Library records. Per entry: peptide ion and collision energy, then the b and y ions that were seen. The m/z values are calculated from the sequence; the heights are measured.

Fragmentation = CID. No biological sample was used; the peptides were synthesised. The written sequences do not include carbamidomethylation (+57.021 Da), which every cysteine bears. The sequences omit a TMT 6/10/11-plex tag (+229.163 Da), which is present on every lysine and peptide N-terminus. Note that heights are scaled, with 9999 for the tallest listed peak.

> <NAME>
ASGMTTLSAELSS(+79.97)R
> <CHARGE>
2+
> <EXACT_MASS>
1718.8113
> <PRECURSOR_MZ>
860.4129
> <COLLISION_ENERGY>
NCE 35
Product m/z  Intensity  ion
1545.707  600  b13
1419.619  200  y13
1275.565  100  y11
1144.525  300  y10
1043.477  300  y9
942.429  200  y8
891.481  300  b7
829.345  9398  y7
778.397  1200  b6
742.313  300  y6
710.313  500  y13²⁺
677.349  400  b5
671.276  9999  y5
666.797  500  y12²⁺
638.286  400  y11²⁺
576.301  500  b4
572.766  4099  y10²⁺
542.233  400  y4
522.242  300  y9²⁺
471.718  400  y8²⁺
445.261  1300  b3
429.149  800  y3
415.176  800  y7²⁺
388.239  200  b2
342.117  200  y2
301.207  200  b1

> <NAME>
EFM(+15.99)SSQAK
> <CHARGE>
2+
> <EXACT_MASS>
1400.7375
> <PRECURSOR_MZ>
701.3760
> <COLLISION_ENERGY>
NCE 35
Product m/z  Intensity  ion
1043.539  4284  y7
1026.476  2856  b7
955.439  2024  b6
896.471  2500  y6
827.381  1786  b5
749.435  8212  y5
740.349  1310  b4
662.403  5595  y4
653.317  7021  b3
575.371  3215  y3
522.273  238  y7²⁺
506.281  4047  b2
448.739  119  y6²⁺
447.313  9999  y2
376.276  6308  y1
375.221  714  y5²⁺
359.213  7382  b1
331.705  2500  y4²⁺

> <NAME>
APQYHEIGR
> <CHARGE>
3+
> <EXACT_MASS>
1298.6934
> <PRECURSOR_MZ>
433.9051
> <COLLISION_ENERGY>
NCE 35
Product m/z  Intensity  ion
774.389  1100  y6
689.382  6000  b4
611.326  4399  y5
563.298  1400  b8²⁺
534.787  1100  b7²⁺
526.319  6401  b3
500.254  1700  y8²⁺
478.245  4199  b6²⁺
474.267  9999  y4
451.728  200  y7²⁺
413.724  4399  b5²⁺
398.260  1200  b2
387.698  2400  y6²⁺
345.224  5200  y3
306.167  6601  y5²⁺
301.207  1700  b1
232.140  800  y2
175.119  900  y1
173.116  300  y3²⁺

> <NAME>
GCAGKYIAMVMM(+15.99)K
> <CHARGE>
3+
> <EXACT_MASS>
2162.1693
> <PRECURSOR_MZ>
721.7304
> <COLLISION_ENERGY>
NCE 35
Product m/z  Intensity  ion
1279.723  200  b8
1231.645  200  y8
1208.686  200  b7
1095.602  200  b6
1068.582  600  y7
955.498  1700  y6
939.000  700  y12²⁺
932.539  200  b5
894.458  1600  b12²⁺
884.461  1200  y5
858.984  400  y11²⁺
823.466  700  y10²⁺
820.940  4499  b11²⁺
794.955  300  y9²⁺
755.420  9501  b10²⁺
753.420  1300  y4
705.886  9999  b9²⁺
654.352  2400  y3
640.365  8700  b8²⁺
616.326  400  y8²⁺
604.847  5297  b7²⁺
575.281  300  b4
548.305  2900  b6²⁺
534.794  1100  y7²⁺
523.311  1000  y2
518.259  400  b3
478.252  200  y6²⁺
466.773  1400  b5²⁺
447.222  1000  b2
442.734  300  y5²⁺
377.214  800  y4²⁺
376.276  3300  y1
327.679  300  y3²⁺
287.192  300  b1